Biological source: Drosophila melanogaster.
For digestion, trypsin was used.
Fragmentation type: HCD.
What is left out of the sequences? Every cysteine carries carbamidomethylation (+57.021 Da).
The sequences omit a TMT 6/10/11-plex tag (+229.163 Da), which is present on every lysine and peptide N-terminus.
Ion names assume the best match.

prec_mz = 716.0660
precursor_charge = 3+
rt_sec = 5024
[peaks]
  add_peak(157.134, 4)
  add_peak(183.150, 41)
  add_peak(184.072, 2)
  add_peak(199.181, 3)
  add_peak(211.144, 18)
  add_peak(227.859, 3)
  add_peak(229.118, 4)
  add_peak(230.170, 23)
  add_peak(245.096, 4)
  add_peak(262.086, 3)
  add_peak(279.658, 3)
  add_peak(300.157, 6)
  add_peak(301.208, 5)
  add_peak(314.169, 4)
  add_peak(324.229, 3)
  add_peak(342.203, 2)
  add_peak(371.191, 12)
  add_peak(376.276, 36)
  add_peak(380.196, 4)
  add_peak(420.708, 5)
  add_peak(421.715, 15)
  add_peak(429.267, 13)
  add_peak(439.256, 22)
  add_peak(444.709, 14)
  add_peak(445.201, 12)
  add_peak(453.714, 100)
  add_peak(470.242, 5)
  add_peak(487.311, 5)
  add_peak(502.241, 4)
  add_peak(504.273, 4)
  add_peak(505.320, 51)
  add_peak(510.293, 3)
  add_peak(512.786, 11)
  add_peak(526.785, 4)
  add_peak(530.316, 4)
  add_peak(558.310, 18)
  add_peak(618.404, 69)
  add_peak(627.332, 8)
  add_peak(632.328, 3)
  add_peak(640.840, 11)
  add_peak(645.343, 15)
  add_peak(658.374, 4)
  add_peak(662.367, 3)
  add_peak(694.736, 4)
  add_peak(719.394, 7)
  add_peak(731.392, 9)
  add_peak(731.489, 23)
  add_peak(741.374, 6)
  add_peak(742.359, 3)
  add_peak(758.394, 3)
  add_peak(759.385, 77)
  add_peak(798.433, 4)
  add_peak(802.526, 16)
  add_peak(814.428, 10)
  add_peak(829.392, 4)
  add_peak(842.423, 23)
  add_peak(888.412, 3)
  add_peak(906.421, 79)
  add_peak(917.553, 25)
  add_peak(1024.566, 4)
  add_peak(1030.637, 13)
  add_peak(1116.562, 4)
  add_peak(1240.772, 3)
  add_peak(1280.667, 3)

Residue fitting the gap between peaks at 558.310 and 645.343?
Delta = 87.033; match: serine (S) (residue mass 87.032).

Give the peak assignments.
- y(1) +K, 376.28
- y(2) +E, 505.32
- y(3) +L, 618.40
- y(4) +I, 731.49
- y(5) +A, 802.53
- y(6) +D, 917.55
- y(7) +L, 1030.64
- y(9) +PL, 1240.77
- b(1) +A, 301.21
- b(2) +Q, 429.27
- b(3) +E, 558.31
- b(4) +S, 645.34
- b(5) +N, 759.39
- b(6) +M(+15.99), 906.42
- b(8) +PL, 1116.56
- y(2)-H2O, 487.31
- b(4)-H2O, 627.33
- b(5)-H2O, 741.37
- b(5)-NH3, 742.36
- b(6)-CH4SO, 842.42
- b(6)-H2O, 888.41
- b(10)-CH4SO, 1280.67
- a(3), 530.32
- a(5), 731.39
- precursor-CH4SO 3+, 694.74
- internal-PL-CO, 183.15
- internal-PL, 211.14
- internal-LD, 229.12
- internal-M(+15.99)P, 245.10
- internal-NM(+15.99), 262.09
- internal-LDA, 300.16
- internal-PLL, 324.23
- internal-LLD, 342.20
- internal-PLLD, 439.26
- internal-PLLDA, 510.29
- whole tag, 230.17

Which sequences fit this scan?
{"AQESNM(+15.99)PLLDAILEK": "99%"}